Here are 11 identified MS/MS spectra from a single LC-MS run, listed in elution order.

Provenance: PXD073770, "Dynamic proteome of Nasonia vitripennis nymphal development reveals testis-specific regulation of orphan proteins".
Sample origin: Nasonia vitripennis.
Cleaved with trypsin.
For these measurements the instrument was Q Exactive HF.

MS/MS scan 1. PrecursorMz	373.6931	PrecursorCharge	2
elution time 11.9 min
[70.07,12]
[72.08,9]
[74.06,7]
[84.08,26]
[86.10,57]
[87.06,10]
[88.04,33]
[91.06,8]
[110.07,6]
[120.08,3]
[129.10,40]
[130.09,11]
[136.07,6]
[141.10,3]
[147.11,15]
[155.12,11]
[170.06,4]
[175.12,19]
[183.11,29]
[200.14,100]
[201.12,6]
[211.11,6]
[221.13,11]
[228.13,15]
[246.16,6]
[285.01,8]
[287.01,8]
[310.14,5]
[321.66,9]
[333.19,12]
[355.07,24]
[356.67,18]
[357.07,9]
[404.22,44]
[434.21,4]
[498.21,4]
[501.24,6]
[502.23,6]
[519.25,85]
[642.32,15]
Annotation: 175.12 (y1 +R) | 246.16 (y2 +A) | 333.19 (y3 +S) | 404.22 (y4 +A) | 519.25 (y5 +D) | 228.13 (b2 +NL) | 501.24 (y5-H2O) | 502.23 (y5-NH3) | 211.11 (b2-NH3) | 87.06 (a1) | 200.14 (a2) | 86.10 (immonium L/I) | 88.04 (immonium D)
Sequence: NLDASAR
How sure: 90%
Competing matches: NLDAASR (prob. 10%)
More than one sequence is compatible with the scan.

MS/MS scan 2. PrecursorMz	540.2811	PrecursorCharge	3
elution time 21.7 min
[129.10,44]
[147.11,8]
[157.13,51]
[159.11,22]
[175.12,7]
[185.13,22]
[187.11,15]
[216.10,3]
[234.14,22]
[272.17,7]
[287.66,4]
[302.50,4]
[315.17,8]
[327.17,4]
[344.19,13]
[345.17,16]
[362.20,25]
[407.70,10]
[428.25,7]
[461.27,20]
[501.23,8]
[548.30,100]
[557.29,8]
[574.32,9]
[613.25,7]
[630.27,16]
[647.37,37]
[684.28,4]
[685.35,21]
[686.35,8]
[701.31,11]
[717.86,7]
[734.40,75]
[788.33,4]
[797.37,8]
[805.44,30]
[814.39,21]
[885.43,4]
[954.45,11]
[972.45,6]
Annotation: 147.11 (y1 +K) | 234.14 (y2 +S) | 362.20 (y3 +Q) | 461.27 (y4 +V) | 548.30 (y5 +S) | 647.37 (y6 +V) | 734.40 (y7 +S) | 805.44 (y8 +A) | 717.86 (y13++) | 185.13 (b2 +AL) | 428.25 (b4 +KD) | 557.29 (b5 +E) | 685.35 (b6 +Q) | 814.39 (b7 +E) | 407.70 (b7++) | 885.43 (b8 +A) | 129.10 (y1-H2O) | 344.19 (y3-H2O) | 345.17 (y3-NH3) | 954.45 (b9-H2O) | 157.13 (a2) | 159.11 (internal SV-CO) | 187.11 (internal SV) | 216.10 (internal QS) | 315.17 (internal SVQ) | 501.23 (internal KDEQ)
Sequence: ALKDEQEASVSVQSK
How sure: 99%

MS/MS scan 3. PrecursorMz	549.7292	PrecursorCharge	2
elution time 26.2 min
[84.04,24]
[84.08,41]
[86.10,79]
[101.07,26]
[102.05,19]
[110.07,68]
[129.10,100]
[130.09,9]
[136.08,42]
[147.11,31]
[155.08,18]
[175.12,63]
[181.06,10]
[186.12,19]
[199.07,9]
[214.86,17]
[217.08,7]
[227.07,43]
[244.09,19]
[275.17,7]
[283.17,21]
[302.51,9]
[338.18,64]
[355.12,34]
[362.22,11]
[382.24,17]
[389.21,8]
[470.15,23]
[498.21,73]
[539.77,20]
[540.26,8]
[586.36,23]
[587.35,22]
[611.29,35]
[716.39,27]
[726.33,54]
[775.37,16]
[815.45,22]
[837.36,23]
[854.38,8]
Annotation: 175.12 (y1 +R) | 338.18 (y2 +Y) | 498.21 (y3 +C(+57.02)) | 611.29 (y4 +L) | 726.33 (y5 +D) | 854.38 (y6 +Q) | 837.36 (y6-NH3) | 227.07 (b2-H2O) | 355.12 (b3-H2O) | 470.15 (b4-H2O) | 102.05 (a1) | 217.08 (a2) | 244.09 (internal DQ) | 84.04 (immonium E-H2O) | 86.10 (immonium L/I) | 101.07 (immonium Q) | 136.08 (immonium Y)
Sequence: EDQDLC(+57.02)YR
How sure: 99%

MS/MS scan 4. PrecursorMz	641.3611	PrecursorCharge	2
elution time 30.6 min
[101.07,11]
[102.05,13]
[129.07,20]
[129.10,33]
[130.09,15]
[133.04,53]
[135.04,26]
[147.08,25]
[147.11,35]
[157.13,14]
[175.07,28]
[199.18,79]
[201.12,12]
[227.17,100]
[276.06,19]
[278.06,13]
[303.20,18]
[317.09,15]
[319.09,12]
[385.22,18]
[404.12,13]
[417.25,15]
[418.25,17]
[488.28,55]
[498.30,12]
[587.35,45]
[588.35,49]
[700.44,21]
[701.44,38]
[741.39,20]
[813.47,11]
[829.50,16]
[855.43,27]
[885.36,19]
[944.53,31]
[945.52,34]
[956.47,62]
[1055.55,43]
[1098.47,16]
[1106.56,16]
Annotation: 147.11 (y1 +K) | 385.22 (y3 +HT) | 498.30 (y4 +L) | 741.39 (y7 +GAD) | 855.43 (y8 +N) | 956.47 (y9 +T) | 1055.55 (y10 +V) | 227.17 (b2 +IL) | 129.10 (y1-H2O) | 130.09 (y1-NH3) | 199.18 (a2)
Sequence: ILVTNGADLHTK
How sure: 99%

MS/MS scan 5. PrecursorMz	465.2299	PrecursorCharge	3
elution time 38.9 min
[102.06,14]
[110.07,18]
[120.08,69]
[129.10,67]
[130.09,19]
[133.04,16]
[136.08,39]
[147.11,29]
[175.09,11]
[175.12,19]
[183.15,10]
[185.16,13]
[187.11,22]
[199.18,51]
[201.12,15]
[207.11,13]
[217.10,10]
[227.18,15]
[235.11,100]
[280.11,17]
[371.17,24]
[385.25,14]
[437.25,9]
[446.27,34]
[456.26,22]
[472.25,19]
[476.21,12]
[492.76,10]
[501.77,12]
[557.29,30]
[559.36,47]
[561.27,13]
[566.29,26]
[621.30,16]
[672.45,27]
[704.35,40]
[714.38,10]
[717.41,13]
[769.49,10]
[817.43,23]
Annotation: 147.11 (y1 +K) | 561.27 (y4 +HYN) | 437.25 (y7++ +ALK) | 501.77 (y8++ +E) | 566.29 (y9++ +E) | 129.10 (y1-H2O) | 130.09 (y1-NH3) | 492.76 (y8-H2O++) | 557.29 (y9-H2O++) | 235.11 (a2) | 102.06 (immonium E) | 110.07 (immonium H) | 120.08 (immonium F) | 136.08 (immonium Y)
Sequence: DFEEALKHYNK
How sure: 99%
Further peaks fit a co-eluting peptide: C(+57.02)PIIAVTR [z=2] - 175.12 (y1) | 371.17 (b3) | 446.27 (y4) | 559.36 (y5) | 769.49 (y7)

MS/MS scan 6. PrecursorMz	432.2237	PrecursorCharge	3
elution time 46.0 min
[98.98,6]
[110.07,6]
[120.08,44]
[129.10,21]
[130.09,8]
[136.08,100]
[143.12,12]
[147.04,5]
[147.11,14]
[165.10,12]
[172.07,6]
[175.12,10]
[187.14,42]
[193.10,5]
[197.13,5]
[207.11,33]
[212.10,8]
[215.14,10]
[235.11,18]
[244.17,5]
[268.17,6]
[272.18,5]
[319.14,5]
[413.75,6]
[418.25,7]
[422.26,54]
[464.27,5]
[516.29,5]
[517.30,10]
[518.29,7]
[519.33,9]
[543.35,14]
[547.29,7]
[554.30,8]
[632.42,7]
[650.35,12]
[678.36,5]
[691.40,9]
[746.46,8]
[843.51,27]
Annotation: 175.12 (y1 +R) | 418.25 (y6++) | 547.29 (y8++ +EE) | 120.08 (immonium F)
Sequence: SNEEFRPFIR
How sure: 90%

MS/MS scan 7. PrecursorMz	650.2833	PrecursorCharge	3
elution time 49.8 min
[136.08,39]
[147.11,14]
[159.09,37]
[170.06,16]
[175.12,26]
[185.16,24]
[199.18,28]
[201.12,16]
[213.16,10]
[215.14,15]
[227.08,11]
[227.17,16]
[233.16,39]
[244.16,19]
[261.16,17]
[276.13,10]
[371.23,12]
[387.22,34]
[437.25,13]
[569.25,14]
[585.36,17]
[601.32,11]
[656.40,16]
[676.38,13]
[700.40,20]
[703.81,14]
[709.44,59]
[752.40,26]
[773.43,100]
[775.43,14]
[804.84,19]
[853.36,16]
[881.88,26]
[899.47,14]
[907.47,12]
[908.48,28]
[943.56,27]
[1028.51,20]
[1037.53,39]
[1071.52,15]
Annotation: 175.12 (y1 +R) | 437.25 (y3 +YV) | 752.40 (y6 +SLD) | 703.81 (y12++) | 804.84 (y14++ +SD) | 853.36 (y15++ +P) | 569.25 (y15+++) | 881.88 (y16++ +G) | 136.08 (immonium Y) | 159.09 (immonium W)
Sequence: WGPSDDEGSEHSLDYVR
How sure: 90%

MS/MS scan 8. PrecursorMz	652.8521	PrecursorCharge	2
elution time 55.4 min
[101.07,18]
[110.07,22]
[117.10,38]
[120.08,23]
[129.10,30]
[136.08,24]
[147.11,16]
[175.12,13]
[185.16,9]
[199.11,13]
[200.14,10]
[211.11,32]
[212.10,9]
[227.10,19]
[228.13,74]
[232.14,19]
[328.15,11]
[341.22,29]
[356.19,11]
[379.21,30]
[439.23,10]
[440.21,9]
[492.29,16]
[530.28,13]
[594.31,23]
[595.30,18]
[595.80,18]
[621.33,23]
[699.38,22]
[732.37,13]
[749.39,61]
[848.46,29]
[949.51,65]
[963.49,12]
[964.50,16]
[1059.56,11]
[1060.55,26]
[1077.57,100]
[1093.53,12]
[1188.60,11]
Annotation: 175.12 (y1 +R) | 232.14 (y2 +G) | 379.21 (y3 +F) | 492.29 (y4 +I) | 621.33 (y5 +E) | 749.39 (y6 +Q) | 848.46 (y7 +V) | 949.51 (y8 +T) | 1077.57 (y9 +Q) | 228.13 (b2 +VQ) | 356.19 (b3 +Q) | 732.37 (y6-NH3) | 1059.56 (y9-H2O) | 1060.55 (y9-NH3) | 530.28 (y9-H2O++) | 1188.60 (y10-NH3) | 594.31 (y10-H2O++) | 211.11 (b2-NH3) | 439.23 (b4-H2O) | 440.21 (b4-NH3) | 200.14 (a2) | 101.07 (immonium Q) | 120.08 (immonium F)
Sequence: VQQTVQEIFGR
How sure: 99%

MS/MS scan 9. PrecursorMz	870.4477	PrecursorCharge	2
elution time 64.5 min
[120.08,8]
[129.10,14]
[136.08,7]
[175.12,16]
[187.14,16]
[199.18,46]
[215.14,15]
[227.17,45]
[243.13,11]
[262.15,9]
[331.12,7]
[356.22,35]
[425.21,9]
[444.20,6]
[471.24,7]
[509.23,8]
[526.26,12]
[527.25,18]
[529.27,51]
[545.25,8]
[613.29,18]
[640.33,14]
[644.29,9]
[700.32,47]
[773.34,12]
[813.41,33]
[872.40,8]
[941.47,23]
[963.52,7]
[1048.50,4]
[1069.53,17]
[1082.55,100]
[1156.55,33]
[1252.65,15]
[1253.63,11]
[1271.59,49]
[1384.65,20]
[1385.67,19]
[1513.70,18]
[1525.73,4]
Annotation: 175.12 (y1 +R) | 262.15 (y2 +S) | 425.21 (y3 +Y) | 526.26 (y4 +T) | 613.29 (y5 +S) | 700.32 (y6 +S) | 813.41 (y7 +L) | 941.47 (y8 +Q) | 471.24 (y8++) | 1069.53 (y9 +Q) | 1156.55 (y10 +S) | 1271.59 (y11 +D) | 1384.65 (y12 +L) | 1513.70 (y13 +E) | 227.17 (b2 +LL) | 356.22 (b3 +E) | 509.23 (y4-NH3) | 199.18 (a2) | 215.14 (internal LE-CO) | 243.13 (internal LE) | 331.12 (internal DSQ) | 136.08 (immonium Y)
Sequence: LLELDSQQLSSTYSR
How sure: 99%

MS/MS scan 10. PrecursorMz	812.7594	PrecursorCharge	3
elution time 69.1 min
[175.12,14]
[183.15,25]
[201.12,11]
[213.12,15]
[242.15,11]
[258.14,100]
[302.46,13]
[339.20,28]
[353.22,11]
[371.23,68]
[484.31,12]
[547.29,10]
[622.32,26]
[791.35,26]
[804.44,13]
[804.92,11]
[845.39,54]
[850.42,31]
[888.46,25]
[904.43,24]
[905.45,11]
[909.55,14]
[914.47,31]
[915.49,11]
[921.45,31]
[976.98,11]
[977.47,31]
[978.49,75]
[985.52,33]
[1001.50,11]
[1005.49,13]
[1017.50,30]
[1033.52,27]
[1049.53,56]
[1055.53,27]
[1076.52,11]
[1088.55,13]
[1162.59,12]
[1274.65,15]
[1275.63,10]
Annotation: 622.32 (y5) | 850.42 (y7 +DI) | 978.49 (y9 +GA) | 1049.53 (y10 +A) | 976.98 (y18++) | 1033.52 (y19++ +I) | 258.14 (b3 +SAV) | 371.23 (b4 +L) | 484.31 (b5 +I) | 1274.65 (b12) | 904.43 (y8-NH3) | 985.52 (y10-CH4SO) | 353.22 (b4-H2O) | 201.12 (internal IS) | 242.15 (internal LQ)
Sequence: SAVLISGKPNC(+57.02)FIAGADISM(+15.99)LQK
How sure: 90%

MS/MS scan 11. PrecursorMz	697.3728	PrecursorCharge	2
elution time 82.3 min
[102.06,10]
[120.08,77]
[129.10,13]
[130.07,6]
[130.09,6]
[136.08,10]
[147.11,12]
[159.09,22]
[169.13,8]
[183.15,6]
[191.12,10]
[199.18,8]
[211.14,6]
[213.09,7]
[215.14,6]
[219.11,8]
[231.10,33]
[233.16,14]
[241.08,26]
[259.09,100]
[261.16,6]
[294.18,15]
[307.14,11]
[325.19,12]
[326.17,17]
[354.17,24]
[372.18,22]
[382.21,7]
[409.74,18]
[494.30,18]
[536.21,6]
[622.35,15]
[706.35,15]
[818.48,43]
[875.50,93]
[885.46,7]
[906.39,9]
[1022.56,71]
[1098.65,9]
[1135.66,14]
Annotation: 147.11 (y1 +K) | 294.18 (y2 +F) | 494.30 (y4 +SI) | 622.35 (y5 +Q) | 818.48 (y7 +PV) | 409.74 (y7++) | 875.50 (y8 +G) | 1022.56 (y9 +F) | 1135.66 (y10 +I) | 259.09 (b2 +EE) | 372.18 (b3 +I) | 129.10 (y1-H2O) | 130.09 (y1-NH3) | 241.08 (b2-H2O) | 354.17 (b3-H2O) | 102.06 (a1) | 231.10 (a2) | 233.16 (internal IF-CO) | 261.16 (internal IF) | 325.19 (internal PVQ) | 382.21 (internal GPVQ) | 120.08 (immonium F)
Sequence: EEIFGPVQSIFK
How sure: 99%